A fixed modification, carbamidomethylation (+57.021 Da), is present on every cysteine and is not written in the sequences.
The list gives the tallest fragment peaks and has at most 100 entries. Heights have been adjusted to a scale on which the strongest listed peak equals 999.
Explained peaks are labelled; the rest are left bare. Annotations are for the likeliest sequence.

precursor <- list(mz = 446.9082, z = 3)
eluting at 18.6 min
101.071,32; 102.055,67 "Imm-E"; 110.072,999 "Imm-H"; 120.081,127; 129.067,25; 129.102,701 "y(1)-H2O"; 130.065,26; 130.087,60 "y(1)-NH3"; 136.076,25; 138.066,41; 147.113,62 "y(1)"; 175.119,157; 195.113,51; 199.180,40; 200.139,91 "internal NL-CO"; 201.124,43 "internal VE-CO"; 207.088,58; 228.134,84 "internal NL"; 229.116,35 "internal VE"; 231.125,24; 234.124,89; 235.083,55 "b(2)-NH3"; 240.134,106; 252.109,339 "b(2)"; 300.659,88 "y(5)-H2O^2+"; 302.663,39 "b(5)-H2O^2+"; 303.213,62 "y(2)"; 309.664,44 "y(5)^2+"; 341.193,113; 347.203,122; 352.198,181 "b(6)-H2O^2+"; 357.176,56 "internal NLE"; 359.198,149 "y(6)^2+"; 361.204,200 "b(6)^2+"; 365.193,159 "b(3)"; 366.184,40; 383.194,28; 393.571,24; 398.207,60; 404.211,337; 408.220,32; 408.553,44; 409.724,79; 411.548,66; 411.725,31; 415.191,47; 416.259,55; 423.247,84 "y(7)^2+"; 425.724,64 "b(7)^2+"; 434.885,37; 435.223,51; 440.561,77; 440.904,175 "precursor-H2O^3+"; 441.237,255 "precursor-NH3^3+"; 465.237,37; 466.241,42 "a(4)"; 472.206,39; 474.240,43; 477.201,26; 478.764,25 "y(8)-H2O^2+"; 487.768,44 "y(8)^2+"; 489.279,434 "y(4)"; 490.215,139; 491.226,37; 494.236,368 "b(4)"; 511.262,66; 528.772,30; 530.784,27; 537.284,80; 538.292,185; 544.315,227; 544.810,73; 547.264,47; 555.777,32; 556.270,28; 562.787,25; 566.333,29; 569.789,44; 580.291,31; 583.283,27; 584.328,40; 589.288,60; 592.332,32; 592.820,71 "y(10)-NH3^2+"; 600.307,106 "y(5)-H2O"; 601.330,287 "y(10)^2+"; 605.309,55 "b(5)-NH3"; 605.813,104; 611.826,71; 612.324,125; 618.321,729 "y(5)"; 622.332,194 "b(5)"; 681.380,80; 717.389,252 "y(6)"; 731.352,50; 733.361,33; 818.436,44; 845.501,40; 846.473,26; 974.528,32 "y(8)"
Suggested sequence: HNLEKVEGERK
Match probability: 0.99
Mods: none | Molecular formula: C56H95N19O19 | Precursor mass error: -1.8 ppm | Share of listed intensity explained: 63% | Bond coverage: 9 of 10 | From protein: Rho-associated protein kinase 1 (ROCK1, Q13464) | Taxon: Homo sapiens | Order not fixed by the main ion series: G8-E9

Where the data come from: The material is from Homo sapiens. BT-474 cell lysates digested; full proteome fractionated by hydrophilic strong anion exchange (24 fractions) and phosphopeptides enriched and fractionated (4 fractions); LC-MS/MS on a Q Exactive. Sample conditions: material: cultured breast cancer cells; fraction: 01. Proteins were proteolysed with trypsin. The method of fragmentation was HCD.